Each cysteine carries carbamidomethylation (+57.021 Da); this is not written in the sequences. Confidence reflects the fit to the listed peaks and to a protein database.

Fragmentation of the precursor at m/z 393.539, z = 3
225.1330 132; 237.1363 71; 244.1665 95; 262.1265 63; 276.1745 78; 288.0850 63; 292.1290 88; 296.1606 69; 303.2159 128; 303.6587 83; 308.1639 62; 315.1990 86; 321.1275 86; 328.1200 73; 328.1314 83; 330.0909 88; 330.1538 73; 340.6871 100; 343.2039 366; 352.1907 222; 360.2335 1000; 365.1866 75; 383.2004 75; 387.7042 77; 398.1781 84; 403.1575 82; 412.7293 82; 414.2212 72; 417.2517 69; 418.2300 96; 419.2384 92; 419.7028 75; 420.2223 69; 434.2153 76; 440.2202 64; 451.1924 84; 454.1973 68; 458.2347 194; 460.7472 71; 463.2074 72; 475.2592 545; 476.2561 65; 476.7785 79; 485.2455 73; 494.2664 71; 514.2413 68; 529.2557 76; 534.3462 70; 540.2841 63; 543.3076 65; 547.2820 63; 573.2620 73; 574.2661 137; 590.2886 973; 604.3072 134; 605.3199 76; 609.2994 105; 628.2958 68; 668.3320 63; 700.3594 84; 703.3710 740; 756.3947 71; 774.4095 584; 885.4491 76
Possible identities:
* LYQALDDGKR	99%
Mods: none
Elemental formula: C51H83N15O17
Bonds covered: 6 of 9
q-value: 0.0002
Source protein: Nesprin-1 (Syne1, Q6ZWR6)
Location: 6749-6758
Taxon: Mus musculus
Neutral mass: 1177.595 Da
Peaks accounted for:
| m/z | ion |
|---|---|
| 292.1290 | int YQ |
| 303.2159 | y2 |
| 343.2039 | y3-NH3 |
| 352.1907 | y6++ |
| 360.2335 | y3 |
| 387.7042 | y7++ |
| 458.2347 | b4-H2O |
| 475.2592 | y4 |
| 476.2561 | b4 |
| 573.2620 | y5-NH3 |
| 590.2886 | y5 |
| 703.3710 | y6 |
| 756.3947 | y7-H2O |
| 774.4095 | y7 |
| 885.4491 | y8-NH3 |

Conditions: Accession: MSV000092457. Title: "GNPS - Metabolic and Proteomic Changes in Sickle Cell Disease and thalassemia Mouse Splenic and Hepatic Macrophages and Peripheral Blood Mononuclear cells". Species: Mus musculus. For digestion, trypsin was used. Instrument | timsTOF Pro 2.